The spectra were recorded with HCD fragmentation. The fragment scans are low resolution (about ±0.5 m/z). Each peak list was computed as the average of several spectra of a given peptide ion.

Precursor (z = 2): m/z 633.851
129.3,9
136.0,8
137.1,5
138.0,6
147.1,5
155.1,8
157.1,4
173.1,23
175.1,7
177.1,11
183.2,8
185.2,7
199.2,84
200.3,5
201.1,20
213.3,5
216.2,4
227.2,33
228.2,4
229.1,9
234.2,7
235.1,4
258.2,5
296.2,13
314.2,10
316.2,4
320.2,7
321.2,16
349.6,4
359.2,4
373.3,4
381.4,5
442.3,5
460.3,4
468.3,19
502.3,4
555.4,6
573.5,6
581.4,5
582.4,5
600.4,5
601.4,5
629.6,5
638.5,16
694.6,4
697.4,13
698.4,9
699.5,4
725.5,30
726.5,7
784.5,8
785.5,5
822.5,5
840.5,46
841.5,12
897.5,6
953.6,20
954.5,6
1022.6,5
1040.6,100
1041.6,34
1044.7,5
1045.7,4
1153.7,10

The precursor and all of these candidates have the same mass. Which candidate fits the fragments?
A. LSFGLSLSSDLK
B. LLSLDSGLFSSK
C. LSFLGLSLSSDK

B
Number of matched b and y ions: 4 for A, 14 for B and 5 for C.

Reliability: near certain, 99%
Explained peaks:
- 147.1: y1+
- 234.2: y2+
- 321.2: y3+
- 468.3: y4+
- 581.4: y5+
- 638.5: y6+
- 725.5: y7+
- 840.5: y8+
- 953.6: y9+
- 1040.6: y10+
- 1153.7: y11+
- 227.2: b2+
- 314.2: b3+
- 216.2: y2-H2O+
- 822.5: y8-H2O+
- 1022.6: y10-H2O+
- 296.2: b3-H2O+
- 199.2: a2+
- 601.4: a6+
- 726.5: y7+ iso1
- 841.5: y8+ iso1
- 954.5: y9+ iso1
- 1041.6: y10+ iso1